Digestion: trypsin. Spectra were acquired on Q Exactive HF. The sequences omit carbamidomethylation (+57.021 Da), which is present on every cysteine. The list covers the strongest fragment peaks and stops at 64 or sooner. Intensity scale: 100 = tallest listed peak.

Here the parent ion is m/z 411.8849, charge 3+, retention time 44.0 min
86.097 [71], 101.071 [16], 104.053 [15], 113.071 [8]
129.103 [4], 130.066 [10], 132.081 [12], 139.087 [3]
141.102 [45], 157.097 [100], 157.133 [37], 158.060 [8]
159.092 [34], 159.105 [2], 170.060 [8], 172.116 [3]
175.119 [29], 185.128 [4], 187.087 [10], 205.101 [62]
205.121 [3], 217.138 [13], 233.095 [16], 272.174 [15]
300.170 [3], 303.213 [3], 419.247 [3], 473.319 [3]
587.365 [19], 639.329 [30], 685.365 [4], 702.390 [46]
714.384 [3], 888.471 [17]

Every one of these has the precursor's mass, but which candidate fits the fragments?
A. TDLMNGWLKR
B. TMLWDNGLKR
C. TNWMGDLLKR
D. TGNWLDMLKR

Best fit: B

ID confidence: 0.99
Peaks accounted for: 86.097 immonium L/I, 205.101 a_2, 702.390 y_6, 159.092 immonium W, 175.119 y_1, 587.365 y_5, 888.471 y_7, 233.095 b_2, 272.174 int(LW-CO), 104.053 immonium M, 685.365 y_6-NH3, 300.170 int(LW), 303.213 y_2, 473.319 y_4